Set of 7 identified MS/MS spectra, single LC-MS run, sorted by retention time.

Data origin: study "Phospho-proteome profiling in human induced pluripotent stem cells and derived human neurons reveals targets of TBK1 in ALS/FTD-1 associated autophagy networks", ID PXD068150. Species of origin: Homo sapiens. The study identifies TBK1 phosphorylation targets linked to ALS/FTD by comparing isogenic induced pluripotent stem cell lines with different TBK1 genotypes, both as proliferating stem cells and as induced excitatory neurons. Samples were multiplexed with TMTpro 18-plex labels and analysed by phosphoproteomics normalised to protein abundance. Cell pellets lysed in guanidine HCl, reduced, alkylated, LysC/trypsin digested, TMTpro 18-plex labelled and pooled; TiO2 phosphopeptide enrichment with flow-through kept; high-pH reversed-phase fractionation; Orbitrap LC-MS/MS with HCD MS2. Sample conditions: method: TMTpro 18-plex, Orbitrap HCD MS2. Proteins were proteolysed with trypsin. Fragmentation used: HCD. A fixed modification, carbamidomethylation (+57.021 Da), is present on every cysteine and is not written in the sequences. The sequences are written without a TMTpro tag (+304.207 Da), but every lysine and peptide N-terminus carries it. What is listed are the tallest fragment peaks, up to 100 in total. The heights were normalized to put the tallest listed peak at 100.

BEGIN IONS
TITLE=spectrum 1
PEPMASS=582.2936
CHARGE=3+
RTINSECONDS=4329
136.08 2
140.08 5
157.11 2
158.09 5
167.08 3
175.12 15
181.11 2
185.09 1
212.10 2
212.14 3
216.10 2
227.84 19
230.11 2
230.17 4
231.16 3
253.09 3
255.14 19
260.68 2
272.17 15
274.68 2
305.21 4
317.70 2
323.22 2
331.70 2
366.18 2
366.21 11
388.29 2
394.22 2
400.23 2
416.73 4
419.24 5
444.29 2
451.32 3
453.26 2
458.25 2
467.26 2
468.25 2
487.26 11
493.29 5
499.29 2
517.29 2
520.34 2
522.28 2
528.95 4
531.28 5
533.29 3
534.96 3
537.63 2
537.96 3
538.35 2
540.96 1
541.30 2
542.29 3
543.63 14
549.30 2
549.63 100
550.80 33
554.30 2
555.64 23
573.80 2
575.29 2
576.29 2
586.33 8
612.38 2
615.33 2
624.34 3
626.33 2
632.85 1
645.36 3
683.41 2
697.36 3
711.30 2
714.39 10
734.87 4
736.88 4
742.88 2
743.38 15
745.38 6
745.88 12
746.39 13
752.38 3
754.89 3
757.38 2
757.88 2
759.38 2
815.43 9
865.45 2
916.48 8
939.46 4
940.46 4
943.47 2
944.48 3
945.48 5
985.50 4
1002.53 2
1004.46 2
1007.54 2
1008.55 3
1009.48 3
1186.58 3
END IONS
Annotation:
m/z 157.11: y1-18
m/z 158.09: y1-17
m/z 175.12: y1
m/z 212.10: TQ-18 internal
m/z 216.10: SQ internal
m/z 230.11: TQ internal
m/z 231.16: b1^2
m/z 255.14: y2-17
m/z 272.17: y2
m/z 274.68: b2^2
m/z 305.21: intact tag
m/z 331.70: b3^2
m/z 366.21: b4-98^2
m/z 400.23: y3
m/z 416.73: b5-98^2
m/z 467.26: b6-98^2
m/z 487.26: y4
m/z 531.28: b7-98^2
m/z 549.63: parent-98^3
m/z 576.29: parent-18^3
m/z 586.33: y5
m/z 624.34: b9-98^2
m/z 645.36: b3-17
m/z 697.36: y6-17
m/z 714.39: y6
m/z 815.43: y7
m/z 916.48: y8
m/z 985.50: y9-98
m/z 1186.58: y11-98
Ranking:
* RSNS(+79.97)TTQVSQPR, 99%
Mods: phosphorylation on S4 | Matched intensity: 47% | Bond coverage: 11 of 11 | Source protein: Centrosomal protein of 131 kDa (CEP131, Q9UPN4) | Protein's organism: Homo sapiens

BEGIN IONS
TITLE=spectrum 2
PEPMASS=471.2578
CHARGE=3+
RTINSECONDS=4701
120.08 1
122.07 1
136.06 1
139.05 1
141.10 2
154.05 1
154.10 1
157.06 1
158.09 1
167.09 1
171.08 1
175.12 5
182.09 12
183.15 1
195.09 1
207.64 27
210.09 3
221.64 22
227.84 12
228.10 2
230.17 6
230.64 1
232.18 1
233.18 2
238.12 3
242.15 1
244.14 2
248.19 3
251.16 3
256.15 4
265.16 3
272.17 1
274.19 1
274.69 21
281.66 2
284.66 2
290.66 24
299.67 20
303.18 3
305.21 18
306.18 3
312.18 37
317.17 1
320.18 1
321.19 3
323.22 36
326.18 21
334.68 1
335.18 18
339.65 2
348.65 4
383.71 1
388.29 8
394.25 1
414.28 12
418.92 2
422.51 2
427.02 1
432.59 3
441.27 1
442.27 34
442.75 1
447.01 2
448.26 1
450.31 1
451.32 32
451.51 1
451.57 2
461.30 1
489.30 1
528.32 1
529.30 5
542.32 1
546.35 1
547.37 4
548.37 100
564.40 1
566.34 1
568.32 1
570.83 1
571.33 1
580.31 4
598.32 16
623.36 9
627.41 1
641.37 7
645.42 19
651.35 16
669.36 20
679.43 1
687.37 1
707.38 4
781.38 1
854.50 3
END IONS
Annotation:
m/z 221.64: b1^2
m/z 256.15: b2-18^2
m/z 265.16: b2^2
m/z 274.69: y2^2
m/z 299.67: b3-98^2
m/z 305.21: intact tag
m/z 323.22: y3^2
m/z 335.18: b4-98^2
m/z 339.65: b3-18^2
m/z 348.65: b3^2
m/z 383.71: b5-98^2
m/z 414.28: a1
m/z 442.27: b1
m/z 451.32: y1
m/z 529.30: b2
m/z 548.37: y2
m/z 598.32: b3-98
m/z 627.41: y3-18
m/z 645.42: y3
m/z 669.36: b4-98
Ranking:
* HSS(+79.97)APPK, 98%
Mods: phosphorylation on S3 | Matched intensity: 57% | Bond coverage: 6 of 6

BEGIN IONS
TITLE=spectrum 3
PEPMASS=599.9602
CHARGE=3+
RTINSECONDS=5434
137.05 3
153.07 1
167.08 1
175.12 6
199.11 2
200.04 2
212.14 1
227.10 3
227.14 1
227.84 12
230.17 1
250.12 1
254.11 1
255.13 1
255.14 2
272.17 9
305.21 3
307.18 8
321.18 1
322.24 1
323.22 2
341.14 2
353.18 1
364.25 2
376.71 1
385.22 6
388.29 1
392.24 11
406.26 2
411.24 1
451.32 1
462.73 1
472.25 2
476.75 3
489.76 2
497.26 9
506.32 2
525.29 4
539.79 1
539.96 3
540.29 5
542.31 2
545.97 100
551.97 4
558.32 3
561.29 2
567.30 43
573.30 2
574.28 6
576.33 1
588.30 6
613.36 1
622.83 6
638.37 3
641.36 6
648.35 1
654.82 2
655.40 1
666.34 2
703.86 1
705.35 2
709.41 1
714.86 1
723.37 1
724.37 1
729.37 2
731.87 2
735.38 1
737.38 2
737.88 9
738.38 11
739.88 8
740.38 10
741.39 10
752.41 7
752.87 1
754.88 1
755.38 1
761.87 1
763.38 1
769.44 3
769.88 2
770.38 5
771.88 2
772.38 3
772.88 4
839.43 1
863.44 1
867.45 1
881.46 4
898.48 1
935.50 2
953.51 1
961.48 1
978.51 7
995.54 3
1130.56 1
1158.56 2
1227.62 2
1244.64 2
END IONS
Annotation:
m/z 175.12: y1
m/z 255.14: y2-17
m/z 272.17: y2
m/z 305.21: intact tag
m/z 341.14: PEN internal
m/z 364.25: a1
m/z 376.71: y6-17^2
m/z 385.22: y6^2
m/z 392.24: b1
m/z 411.24: y3-17
m/z 489.76: y8-17^2
m/z 525.29: y4-17
m/z 542.31: y4
m/z 558.32: b3-98
m/z 567.30: parent-98^3
m/z 638.37: y5-17
m/z 654.82: y11-98^2
m/z 655.40: y5
m/z 705.35: b4-98
m/z 714.86: b10-98^2
m/z 724.37: PENLNR internal
m/z 752.41: y6-17
m/z 769.44: y6
m/z 881.46: y7-17
m/z 898.48: y7
m/z 978.51: y8-17
m/z 995.54: y8
Ranking:
* SPS(+79.97)M(+15.99)PENLNRPR, 95%
Mods: phosphorylation on S3 and oxidation on M4 | Matched intensity: 30% | Bond coverage: 8 of 11 | Source protein: M-phase inducer phosphatase 3 (CDC25C, P30307) | Protein's organism: Homo sapiens

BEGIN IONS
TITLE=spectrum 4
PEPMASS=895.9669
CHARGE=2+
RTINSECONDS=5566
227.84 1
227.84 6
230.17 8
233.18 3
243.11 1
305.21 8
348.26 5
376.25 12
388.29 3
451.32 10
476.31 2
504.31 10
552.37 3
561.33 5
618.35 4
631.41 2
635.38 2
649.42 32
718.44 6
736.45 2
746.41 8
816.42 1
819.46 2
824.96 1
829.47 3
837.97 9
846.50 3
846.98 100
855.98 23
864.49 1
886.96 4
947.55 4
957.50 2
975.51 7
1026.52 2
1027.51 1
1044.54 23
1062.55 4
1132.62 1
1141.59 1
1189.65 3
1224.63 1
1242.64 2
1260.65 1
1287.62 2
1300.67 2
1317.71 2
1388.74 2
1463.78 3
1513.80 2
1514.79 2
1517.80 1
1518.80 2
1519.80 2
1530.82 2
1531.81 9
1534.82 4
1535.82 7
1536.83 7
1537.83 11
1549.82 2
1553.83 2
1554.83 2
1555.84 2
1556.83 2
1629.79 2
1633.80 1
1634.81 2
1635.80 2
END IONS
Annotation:
m/z 243.11: QGG internal
m/z 305.21: intact tag
m/z 348.26: a1
m/z 376.25: b1
m/z 451.32: y1
m/z 476.31: a2
m/z 504.31: b2
m/z 552.37: y2
m/z 561.33: b3
m/z 618.35: b4
m/z 631.41: y3-18
m/z 649.42: y3
m/z 718.44: y4-98
m/z 746.41: b5
m/z 816.42: y4
m/z 846.50: y5-98
m/z 846.98: parent-98^2
m/z 886.96: parent-18^2
m/z 947.55: y6-98
m/z 957.50: b7-18
m/z 975.51: b7
m/z 1027.51: y6-18
m/z 1044.54: b8-98
m/z 1132.62: y8-98
m/z 1141.59: b9-98
m/z 1189.65: y9-98
m/z 1242.64: b10-98
m/z 1287.62: y9
m/z 1317.71: y10-98
Ranking:
* AQGGQTQS(+79.97)PTK, 99%
Mods: phosphorylation on S8 | Matched intensity: 64% | Bond coverage: 9 of 10 | Source protein: Adenylyl cyclase-associated protein 2 (CAP2, P40123) | Protein's organism: Homo sapiens

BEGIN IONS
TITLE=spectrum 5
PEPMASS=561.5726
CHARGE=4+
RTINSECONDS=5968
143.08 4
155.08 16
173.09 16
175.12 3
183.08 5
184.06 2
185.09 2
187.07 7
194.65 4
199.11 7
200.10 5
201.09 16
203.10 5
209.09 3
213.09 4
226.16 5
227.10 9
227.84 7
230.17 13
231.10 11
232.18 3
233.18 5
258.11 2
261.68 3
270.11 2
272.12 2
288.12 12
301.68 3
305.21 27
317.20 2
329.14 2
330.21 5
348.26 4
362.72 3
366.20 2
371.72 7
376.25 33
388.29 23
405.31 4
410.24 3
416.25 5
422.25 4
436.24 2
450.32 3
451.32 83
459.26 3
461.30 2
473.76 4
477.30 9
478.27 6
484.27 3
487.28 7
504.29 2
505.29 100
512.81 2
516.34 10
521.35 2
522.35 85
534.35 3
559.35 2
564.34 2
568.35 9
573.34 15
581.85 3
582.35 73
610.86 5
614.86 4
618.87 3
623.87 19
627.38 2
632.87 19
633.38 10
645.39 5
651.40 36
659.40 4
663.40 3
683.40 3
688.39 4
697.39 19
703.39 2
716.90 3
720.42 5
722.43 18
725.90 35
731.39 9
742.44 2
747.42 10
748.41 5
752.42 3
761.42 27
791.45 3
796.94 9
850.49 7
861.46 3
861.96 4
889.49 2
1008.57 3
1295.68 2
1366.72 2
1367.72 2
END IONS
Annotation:
m/z 143.08: AA internal
m/z 173.09: AE-28 internal
m/z 183.08: AE-18 internal
m/z 187.07: EG internal
m/z 199.11: EP-28 internal
m/z 200.10: GAA internal
m/z 201.09: AE internal
m/z 203.10: TE-28 internal
m/z 209.09: EP-18 internal
m/z 213.09: TE-18 internal
m/z 226.16: y1^2
m/z 227.10: EP internal
m/z 231.10: TE internal
m/z 258.11: EGA internal
m/z 261.68: y2^2
m/z 270.11: TEG-18 internal
m/z 272.12: AAE internal
m/z 288.12: TEG internal
m/z 305.21: intact tag
m/z 317.20: y3-18^2
m/z 329.14: EGAA internal
m/z 348.26: a1
m/z 376.25: b1
m/z 451.32: y1
m/z 477.30: a2
m/z 487.28: b2-18
m/z 505.29: b2
m/z 516.34: KT-18 internal
m/z 522.35: y2
m/z 534.35: KT internal
m/z 573.34: b5-18^2
m/z 582.35: b5^2
m/z 623.87: b6-18^2
m/z 632.87: b6^2
m/z 633.38: y3-18
m/z 645.39: EKT-18 internal
m/z 651.40: y3
m/z 659.40: PEK internal
m/z 663.40: EKT internal
m/z 688.39: b7-18^2
m/z 697.39: b7^2
m/z 703.39: a4
m/z 716.90: b8-18^2
m/z 720.42: KTEG internal
m/z 722.43: y4
m/z 725.90: b8^2
m/z 731.39: b4
m/z 752.42: b9-18^2
m/z 761.42: b9^2
m/z 796.94: b10^2
m/z 850.49: y6
m/z 861.46: b11^2
m/z 861.96: b11^2 iso1
m/z 889.49: PEKTE internal
Ranking:
* AEPEKTEGAAEAK, 99%
Mods: only the fixed ones | Matched intensity: 80% | Bond coverage: 11 of 12 | Source protein: Brain acid soluble protein 1 (BASP1, P80723) | Protein's organism: Homo sapiens

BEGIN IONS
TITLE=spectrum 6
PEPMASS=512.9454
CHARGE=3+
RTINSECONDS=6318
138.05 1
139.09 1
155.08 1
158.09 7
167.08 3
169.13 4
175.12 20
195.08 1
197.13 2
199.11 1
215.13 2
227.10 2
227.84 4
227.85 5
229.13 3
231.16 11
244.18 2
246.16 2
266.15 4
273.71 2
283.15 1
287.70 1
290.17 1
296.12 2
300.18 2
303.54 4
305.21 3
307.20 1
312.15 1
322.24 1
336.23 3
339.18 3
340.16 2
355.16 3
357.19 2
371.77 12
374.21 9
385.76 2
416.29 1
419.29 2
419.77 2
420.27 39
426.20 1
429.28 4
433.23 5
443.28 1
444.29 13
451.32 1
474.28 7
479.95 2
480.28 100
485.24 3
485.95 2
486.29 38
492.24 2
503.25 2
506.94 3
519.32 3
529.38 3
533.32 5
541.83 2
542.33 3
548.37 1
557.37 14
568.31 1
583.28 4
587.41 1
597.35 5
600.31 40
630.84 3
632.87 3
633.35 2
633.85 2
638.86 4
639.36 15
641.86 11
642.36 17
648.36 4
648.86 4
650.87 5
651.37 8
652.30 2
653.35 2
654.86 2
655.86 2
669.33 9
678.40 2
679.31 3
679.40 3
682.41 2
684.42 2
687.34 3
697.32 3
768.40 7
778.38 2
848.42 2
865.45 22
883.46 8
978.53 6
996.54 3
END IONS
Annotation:
m/z 158.09: y1-17
m/z 169.13: PV-28 internal
m/z 175.12: y1
m/z 197.13: PV internal
m/z 199.11: PE-28 internal
m/z 227.10: PE internal
m/z 229.13: y2-17
m/z 231.16: b1^2
m/z 246.16: y2
m/z 287.70: b2^2
m/z 305.21: intact tag
m/z 336.23: b3^2
m/z 355.16: PEQ internal
m/z 357.19: y3-17
m/z 374.21: y3
m/z 385.76: b4^2
m/z 420.27: b5-98^2
m/z 426.20: PEQA internal
m/z 433.23: y8-98^2
m/z 480.28: parent-98^3
m/z 485.24: y4-18
m/z 503.25: y4
m/z 506.94: parent-18^3
m/z 533.32: b7-98^2
m/z 557.37: b2-17
m/z 583.28: y5-17
m/z 597.35: b8-98^2
m/z 600.31: y5
m/z 632.87: b9-98^2
m/z 669.33: y6-98
m/z 768.40: y7-98
m/z 865.45: y8-98
m/z 978.53: y9-98
Ranking:
* RIPVS(+79.97)PEQAR, 99%
Mods: phosphorylation on S5 | Matched intensity: 57% | Bond coverage: 9 of 9 | Source protein: Actin-related protein 8 (ACTR8, Q9H981) | Protein's organism: Homo sapiens

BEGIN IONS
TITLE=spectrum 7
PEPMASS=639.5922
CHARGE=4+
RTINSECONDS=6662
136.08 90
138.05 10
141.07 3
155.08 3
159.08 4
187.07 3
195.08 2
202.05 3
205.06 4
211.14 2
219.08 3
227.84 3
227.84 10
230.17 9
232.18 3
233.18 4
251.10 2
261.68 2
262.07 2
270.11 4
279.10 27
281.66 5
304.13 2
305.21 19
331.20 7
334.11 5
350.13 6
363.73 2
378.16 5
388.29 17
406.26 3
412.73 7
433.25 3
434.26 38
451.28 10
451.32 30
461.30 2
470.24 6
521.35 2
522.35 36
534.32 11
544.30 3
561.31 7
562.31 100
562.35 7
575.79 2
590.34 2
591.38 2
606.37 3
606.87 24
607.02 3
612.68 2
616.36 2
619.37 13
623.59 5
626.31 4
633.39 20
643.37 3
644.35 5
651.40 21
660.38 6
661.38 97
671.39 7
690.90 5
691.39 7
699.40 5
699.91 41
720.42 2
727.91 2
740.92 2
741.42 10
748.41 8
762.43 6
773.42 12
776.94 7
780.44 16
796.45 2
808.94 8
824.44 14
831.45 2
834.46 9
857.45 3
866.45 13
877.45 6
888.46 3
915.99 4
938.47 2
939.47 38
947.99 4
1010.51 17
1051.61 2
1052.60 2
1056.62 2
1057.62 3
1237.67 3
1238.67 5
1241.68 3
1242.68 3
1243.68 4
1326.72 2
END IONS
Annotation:
m/z 136.08: imm Y
m/z 159.08: DA-28 internal
m/z 187.07: DA internal
m/z 205.06: M(+15.99)G internal
m/z 219.08: AM(+15.99) internal
m/z 251.10: YD-28 internal
m/z 261.68: y2^2
m/z 279.10: YD internal
m/z 305.21: intact tag
m/z 334.11: DAM(+15.99) internal
m/z 350.13: YDA internal
m/z 378.16: VYD internal
m/z 406.26: a1
m/z 434.26: b1
m/z 451.32: y1
m/z 522.35: y2
m/z 534.32: a2
m/z 544.30: b2-18
m/z 562.31: b2
m/z 562.35: EK internal
m/z 606.87: y5^2
m/z 619.37: GEK internal
m/z 623.59: parent-64^4
m/z 633.39: a3
m/z 643.37: b3-18
m/z 644.35: b3-17
m/z 651.40: y3
m/z 661.38: b3
m/z 671.39: y6^2
m/z 690.90: y7-18^2
m/z 691.39: y7-17^2
m/z 699.91: y7^2
m/z 741.42: y8-64^2
m/z 748.41: GEKE internal
m/z 762.43: y4-18
m/z 773.42: y8^2
m/z 776.94: y9-64^2
m/z 780.44: y4
m/z 796.45: a4
m/z 808.94: y9^2
m/z 824.44: b4
m/z 834.46: y10-64^2
m/z 857.45: y10-18^2
m/z 866.45: y10^2
m/z 888.46: b10^2
m/z 915.99: y11-64^2
m/z 939.47: b5
m/z 947.99: y11^2
m/z 1010.51: b6
Ranking:
* EQVYDAM(+15.99)GEKEEAK, 99%
Mods: oxidation on M7 | Matched intensity: 80% | Bond coverage: 13 of 13 | Source protein: Nuclear autoantigenic sperm protein (NASP, P49321) | Protein's organism: Homo sapiens